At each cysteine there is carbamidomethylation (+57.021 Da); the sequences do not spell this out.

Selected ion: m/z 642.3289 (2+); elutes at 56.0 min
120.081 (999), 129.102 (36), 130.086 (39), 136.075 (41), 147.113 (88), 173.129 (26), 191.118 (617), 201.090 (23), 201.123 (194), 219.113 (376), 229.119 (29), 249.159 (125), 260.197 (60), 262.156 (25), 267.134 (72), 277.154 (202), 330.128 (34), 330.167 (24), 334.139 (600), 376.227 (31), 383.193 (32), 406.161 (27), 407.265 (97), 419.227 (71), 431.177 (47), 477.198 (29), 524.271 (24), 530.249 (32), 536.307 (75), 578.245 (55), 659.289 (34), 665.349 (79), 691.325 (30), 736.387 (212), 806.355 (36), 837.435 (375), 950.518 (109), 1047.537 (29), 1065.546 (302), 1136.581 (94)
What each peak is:
147.113 → y1
260.197 → y2
407.265 → y3
536.307 → y4
665.349 → y5
736.387 → y6
837.435 → y7
950.518 → y8
1065.546 → y9
1136.581 → y10
219.113 → b2
334.139 → b3
129.102 → y1-H2O
130.086 → y1-NH3
1047.537 → y9-H2O
524.271 → y9-H2O++
191.118 → a2
201.123 → internal-DL-CO
229.119 → internal-DL
330.128 → internal-AEE
330.167 → internal-DLT
406.161 → internal-EEF
431.177 → internal-TAEE
477.198 → internal-AEEF
120.081 → F immonium
Putative peptide: FADLTAEEFIK [99%]
Monoisotopic mass: 1282.6445 Da
Source protein: Uncharacterized protein (PSYICH_LOCUS1819, A0A9P0G8H0)
Protein positions: 76-86
Measured neutral mass: 1282.643 Da

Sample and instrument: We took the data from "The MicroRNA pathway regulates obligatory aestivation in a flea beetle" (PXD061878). Species of origin: Psylliodes chrysocephalus. Sample details: material: whole body, adult females (pool of 4). Cleaved with trypsin. The spectra come from Q Exactive, and fragmentation was by HCD.